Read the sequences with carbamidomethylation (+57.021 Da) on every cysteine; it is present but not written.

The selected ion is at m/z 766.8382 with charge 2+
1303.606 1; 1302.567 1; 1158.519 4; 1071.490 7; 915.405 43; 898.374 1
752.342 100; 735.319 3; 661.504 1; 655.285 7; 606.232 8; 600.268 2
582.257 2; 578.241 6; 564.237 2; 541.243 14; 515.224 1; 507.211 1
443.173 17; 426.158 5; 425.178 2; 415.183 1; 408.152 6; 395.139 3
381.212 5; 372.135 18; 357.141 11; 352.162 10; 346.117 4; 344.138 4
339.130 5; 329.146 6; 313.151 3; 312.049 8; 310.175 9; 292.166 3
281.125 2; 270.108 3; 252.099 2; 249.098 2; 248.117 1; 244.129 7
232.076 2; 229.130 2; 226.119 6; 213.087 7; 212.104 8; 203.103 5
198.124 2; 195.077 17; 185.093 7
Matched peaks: y2 +YK (310.175); y3 +A (381.212); y4 +C (541.243); y5 +N (655.285); y6 +P (752.342); y7 +Y (915.405); y8 +K[Formyl] (1071.490); y9 +S (1158.519); y11 +GS (1302.567); y2-H2O (292.166); y6-NH3 (735.319); y7-NH3 (898.374); b2-H2O (213.087); b3-H2O (270.108); b4-H2O (357.141); b6-H2O (600.268); a2 (203.103); internal-PN (212.104); internal-SK[Formyl]-H2O (226.119); internal-CA (232.076); internal-SK[Formyl] (244.129); internal-NCA (346.117); internal-PNC (372.135); internal-CAY (395.139); internal-PNCA (443.173); internal-PNCAY (606.232)
Ranking:
1. ETGSSK[Formyl]YPNCAYK (90%)
PTMs: formylation on K6 | Molecular formula: C65H97N17O24S | Theoretical neutral mass: 1531.6613 Da | Intensity explained: 75% | Species: Bos taurus | Residues the ladder does not order: E1-T2, G3-S4, Y12-K13

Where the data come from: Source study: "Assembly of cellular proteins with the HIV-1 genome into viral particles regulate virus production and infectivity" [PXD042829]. Sample organism: Homo sapiens. Sample conditions: strain: SupT1; material: virion RNA interactome capture eluate (oligo(dT) capture of purified viral particles). Cleaved with trypsin. What were the spectra measured on? Q Exactive. Note that fragments of known charge are reported as if singly charged.